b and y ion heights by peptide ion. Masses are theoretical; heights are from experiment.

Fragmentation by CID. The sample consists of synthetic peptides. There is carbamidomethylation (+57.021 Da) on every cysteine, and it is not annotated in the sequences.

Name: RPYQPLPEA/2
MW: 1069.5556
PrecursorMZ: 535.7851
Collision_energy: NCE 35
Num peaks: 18
219.098 1 y2
254.161 3 b2
273.145 1 b4^2
316.150 74 y3
321.672 2 b5^2
378.214 3 b6^2
417.224 2 b3
426.740 7 b7^2
429.234 1 y4
491.261 24 b8^2
526.287 17 y5
545.283 11 b4
642.336 1 b5
654.346 1 y6
755.420 100 b6
817.409 2 y7
852.473 1 b7
981.515 1 b8

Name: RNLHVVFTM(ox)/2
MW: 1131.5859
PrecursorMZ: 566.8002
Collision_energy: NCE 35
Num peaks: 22
166.053 10 y1
261.151 2 b4^2
267.101 38 y2
271.151 1 b2
310.685 9 b5^2
360.219 15 b6^2
375.186 1 y6^2
384.235 7 b3
414.169 48 y3
433.753 18 b7^2
484.277 29 b8^2
488.750 1 y8^2
513.238 24 y4
521.294 24 b4
612.306 7 y5
620.363 65 b5
719.431 100 b6
749.365 6 y6
862.449 1 y7
866.500 45 b7
967.547 15 b8
976.492 1 y8

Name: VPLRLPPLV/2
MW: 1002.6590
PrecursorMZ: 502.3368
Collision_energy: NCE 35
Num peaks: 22
197.128 3 b2
231.170 1 y2
233.660 1 b4^2
290.202 1 b5^2
310.213 1 b3
328.223 6 y3
338.729 14 b6^2
347.734 1 y6^2
387.255 41 b7^2
404.276 1 y7^2
425.276 39 y4
443.797 100 b8^2
452.803 85 y8^2
466.314 11 b4
538.360 7 y5
579.398 36 b5
676.450 10 b6
694.461 4 y6
773.503 1 b7
807.545 11 y7
886.587 16 b8
904.598 5 y8

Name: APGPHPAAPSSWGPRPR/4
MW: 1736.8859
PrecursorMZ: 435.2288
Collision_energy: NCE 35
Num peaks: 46
143.429 1 y3^3
169.097 3 b2
175.119 1 y1
226.119 1 b3
230.619 1 b5^2
256.814 1 y6^3
263.166 1 y4^2
272.172 1 y2
279.145 2 b6^2
285.824 1 y7^3
314.664 6 b7^2
314.835 6 y8^3
323.171 1 b4
347.186 13 y9^3
350.182 3 b8^2
370.865 1 y10^3
384.717 1 y6^2
394.544 1 y11^3
426.895 25 y12^3
442.225 1 b10^2
460.230 6 b5
471.749 2 y8^2
472.581 10 y13^3
489.581 1 b15^3
504.932 4 y14^3
520.275 1 y9^2
523.939 100 y15^3
556.290 33 y16^3
578.780 1 b12^2
582.347 1 y5
591.312 2 y11^2
607.291 1 b13^2
628.320 1 b7
639.839 4 y12^2
655.817 1 b14^2
699.357 2 b8
708.368 1 y13^2
733.868 1 b15^2
756.895 1 y14^2
768.426 1 y6
782.394 1 b16^2
785.405 1 y15^2
796.410 1 b9
883.442 1 b10
942.490 1 y8
970.474 1 b11

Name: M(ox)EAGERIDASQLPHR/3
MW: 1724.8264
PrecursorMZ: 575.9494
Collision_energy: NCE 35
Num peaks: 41
175.119 2 y1
205.119 3 y3^2
261.661 1 y4^2
277.085 11 b2
312.178 2 y2
325.690 1 y5^2
345.647 2 b6^2
348.122 9 b3
369.206 5 y6^2
402.189 1 b7^2
404.725 9 y7^2
405.144 9 b4
409.231 53 y3
459.703 7 b8^2
462.238 2 y8^2
518.780 6 y9^2
522.315 19 y4
534.186 10 b5
538.737 9 b10^2
596.831 8 y10^2
602.767 19 b11^2
650.373 15 y5
659.309 19 b12^2
661.352 7 y11^2
689.863 62 y12^2
690.288 62 b6
707.835 1 b13^2
725.381 100 y13^2
737.405 6 y6
776.365 10 b14^2
789.903 19 y14^2
803.372 3 b7
808.442 9 y7
918.399 5 b8
923.469 3 y8
989.436 3 b9
1036.553 1 y9
1076.468 2 b10
1192.655 1 y10
1204.526 3 b11
1317.610 1 b12

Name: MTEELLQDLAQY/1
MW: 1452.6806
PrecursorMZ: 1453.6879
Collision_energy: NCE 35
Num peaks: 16
491.181 1 b4
494.261 1 y4
604.265 4 b5
609.288 1 y5
717.349 10 b6
737.346 8 y6
845.407 13 b7
850.430 5 y7
960.434 22 b8
963.515 3 y8
1073.518 46 b9
1092.557 1 y9
1144.555 100 b10
1221.600 1 y10
1272.614 77 b11
1322.647 1 y11

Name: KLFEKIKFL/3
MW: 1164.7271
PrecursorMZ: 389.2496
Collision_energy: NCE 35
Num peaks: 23
132.102 4 y1
195.131 1 b3^2
204.136 1 y3^2
242.186 4 b2
259.652 1 b4^2
260.678 14 y4^2
279.170 7 y2
323.700 1 b5^2
324.726 12 y5^2
380.242 3 b6^2
389.247 1 y6^2
389.255 1 b3
407.265 9 y3
444.289 3 b7^2
462.781 18 y7^2
518.297 54 b4
519.323 100 y8^2
646.392 3 b5
648.444 2 y5
759.476 2 b6
777.487 2 y6
887.571 1 b7
924.555 1 y7

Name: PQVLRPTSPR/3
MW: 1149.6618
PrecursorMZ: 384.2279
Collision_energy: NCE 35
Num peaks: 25
136.589 3 y2^2
175.119 1 y1
180.106 3 y3^2
226.119 36 b2
230.629 1 y4^2
272.172 2 y2
297.690 1 b5^2
325.187 8 b3
346.216 8 b6^2
359.204 4 y3
396.740 1 b7^2
438.271 41 b4
440.256 2 b8^2
460.251 2 y4
463.283 4 y8^2
488.782 4 b9^2
527.312 100 y9^2
557.304 15 y5
594.372 1 b5
691.425 1 b6
713.405 1 y6
792.473 1 b7
826.489 1 y7
879.505 1 b8
976.557 1 b9

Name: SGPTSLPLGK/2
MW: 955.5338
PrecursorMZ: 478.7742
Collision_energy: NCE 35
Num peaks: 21
145.061 1 b2
147.113 1 y1
204.134 2 y2
242.114 1 b3
264.181 1 y5^2
317.218 1 y3
343.161 3 b4
358.221 1 y7^2
406.747 100 y8^2
414.271 17 y4
430.193 3 b5
435.258 3 y9^2
527.355 11 y5
543.277 6 b6
614.387 13 y6
640.330 1 b7
715.435 5 y7
753.414 3 b8
810.436 1 b9
812.488 2 y8
869.509 1 y9

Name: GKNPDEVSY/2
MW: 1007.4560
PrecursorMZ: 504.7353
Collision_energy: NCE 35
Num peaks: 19
182.081 35 y1
186.124 13 b2
199.113 1 b4^2
269.113 69 y2
300.167 9 b3
321.148 1 b6^2
368.182 14 y3
370.682 1 b7^2
397.219 1 b4
414.198 14 b8^2
476.225 1 y8^2
497.224 1 y4
512.246 8 b5
612.251 2 y5
641.289 24 b6
709.304 23 y6
740.357 100 b7
823.347 25 y7
827.389 75 b8